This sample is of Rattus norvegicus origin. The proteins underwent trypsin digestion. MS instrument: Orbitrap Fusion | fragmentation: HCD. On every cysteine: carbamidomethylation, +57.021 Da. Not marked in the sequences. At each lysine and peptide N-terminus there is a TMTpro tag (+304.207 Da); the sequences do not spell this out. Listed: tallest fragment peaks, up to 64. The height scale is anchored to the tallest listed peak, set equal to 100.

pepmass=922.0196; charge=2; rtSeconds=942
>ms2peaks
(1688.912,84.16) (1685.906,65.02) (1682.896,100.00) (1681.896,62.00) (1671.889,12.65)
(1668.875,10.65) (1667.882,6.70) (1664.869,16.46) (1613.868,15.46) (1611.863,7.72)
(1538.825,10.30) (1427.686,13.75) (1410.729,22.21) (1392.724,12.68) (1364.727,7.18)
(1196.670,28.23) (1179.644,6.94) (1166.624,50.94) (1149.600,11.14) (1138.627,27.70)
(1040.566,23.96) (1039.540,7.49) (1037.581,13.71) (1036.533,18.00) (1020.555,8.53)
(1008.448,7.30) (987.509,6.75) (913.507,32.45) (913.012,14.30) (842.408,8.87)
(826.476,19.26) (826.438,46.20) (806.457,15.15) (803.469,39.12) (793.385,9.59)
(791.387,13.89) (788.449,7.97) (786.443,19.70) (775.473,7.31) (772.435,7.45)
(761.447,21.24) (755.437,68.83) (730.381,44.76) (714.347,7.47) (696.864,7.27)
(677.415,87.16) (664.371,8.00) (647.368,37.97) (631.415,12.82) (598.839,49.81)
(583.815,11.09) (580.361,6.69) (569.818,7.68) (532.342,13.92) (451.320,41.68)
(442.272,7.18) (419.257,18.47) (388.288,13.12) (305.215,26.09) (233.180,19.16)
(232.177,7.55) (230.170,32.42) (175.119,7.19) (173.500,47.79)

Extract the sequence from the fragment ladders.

Neutral mass 1842.025 Da (precursor m/z 922.0196, 2+).

Reading from the C-terminal end, the y series starts at water plus a proton (19.018):
y1 451.320: +432.302 = K(+304.21)
y2 580.361: +129.041 = E
y3 677.415: +97.054 = P
y4 806.457: +129.042 = E
y6 1040.566: +234.109 = a gap (could be A + Y, or F + S, or H + P, in either order)
y7 1196.670: +156.104 = R
Taking the last y ion from MH+ leaves 646.36 = a gap, left open

Series: b; read from: N-terminus; start: a proton (1.007):
b1 419.257: +418.250 = N with the terminal +304.21
b2 532.342: +113.085 = L/I
b3 647.368: +115.026 = D
b4 803.469: +156.101 = R
b6 1037.581: +234.112 = a gap (could be A + Y, or F + S, or H + P, in either order)
b7 1166.624: +129.043 = E
b9 1392.724: +226.100 = a gap (could be E + P, in either order)
Delta mass, final b ion to full peptide (MH+ minus water): 432.30 = K(+304.21)

The steps fix NLDR<234.112>EPEK, where a mass stands for residues that they leave open. L is written for L/I.

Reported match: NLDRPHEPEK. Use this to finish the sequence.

The gap of 234.112 is PH, calculated 234.112.
Calculated mass 1842.024 Da; observed 1842.025 Da.

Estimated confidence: 99%
Peak annotations:
677.415: y3
1166.624: b7
598.839: y7++
451.320: y1
803.469: b4
647.368: b3
913.507: precursor-NH3++
1196.670: y7
1138.627: a7
305.215: tag ion
1040.566: y6
786.443: b4-NH3
419.257: b1
806.457: y4
913.012: precursor-H2O++
532.342: b2
1037.581: b6
1392.724: b9
1149.600: b7-NH3
583.815: b7++
1020.555: b6-NH3
788.449: y4-H2O
775.473: a4
696.864: b9++
1364.727: a9
1179.644: y7-NH3
580.361: y2